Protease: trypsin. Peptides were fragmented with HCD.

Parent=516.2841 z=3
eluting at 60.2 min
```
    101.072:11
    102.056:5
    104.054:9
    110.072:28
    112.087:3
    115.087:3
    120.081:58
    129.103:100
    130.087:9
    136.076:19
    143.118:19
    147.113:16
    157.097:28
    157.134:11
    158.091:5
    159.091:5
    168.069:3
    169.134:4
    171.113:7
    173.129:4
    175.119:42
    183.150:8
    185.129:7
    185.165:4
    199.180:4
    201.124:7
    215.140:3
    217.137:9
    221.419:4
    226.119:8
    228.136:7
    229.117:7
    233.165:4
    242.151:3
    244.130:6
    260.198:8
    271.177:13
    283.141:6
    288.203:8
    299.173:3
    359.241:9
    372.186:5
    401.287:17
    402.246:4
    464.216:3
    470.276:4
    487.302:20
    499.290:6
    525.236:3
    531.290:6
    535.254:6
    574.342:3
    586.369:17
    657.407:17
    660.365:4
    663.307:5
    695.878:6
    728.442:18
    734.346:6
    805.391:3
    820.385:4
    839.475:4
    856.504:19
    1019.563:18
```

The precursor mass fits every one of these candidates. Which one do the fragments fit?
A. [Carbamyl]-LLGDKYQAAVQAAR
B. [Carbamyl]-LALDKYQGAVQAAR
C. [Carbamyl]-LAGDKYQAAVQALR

C: [Carbamyl]-LAGDKYQAAVQALR. Matches (b and y ions) = 3 for A, 5 for B and 14 for C.

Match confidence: secure
Peak assignments: y1 (175.119), y2 (288.203), y3 (359.241), y4 (487.302), y5 (586.369), y6 (657.407), y7 (728.442), y8 (856.504), y9 (1019.563), y10(2+) (574.342), y12(2+) (660.365), y13(2+) (695.878), b1 (157.097), b2 (228.136), y1-NH3 (158.091), y2-NH3 (271.177), y4-NH3 (470.276), y8-NH3 (839.475), a1 (129.103), internal-AV-CO (143.118), internal-AL-CO (157.134), internal-AV (171.113), internal-AL (185.129), internal-AAV (242.151), internal-DK (244.130), internal-AVQ (299.173), internal-AGDK (372.186), internal-GDKY (464.216), internal-DKYQ (535.254), immonium Q (101.072), immonium R-NH3 (112.087), immonium Y (136.076)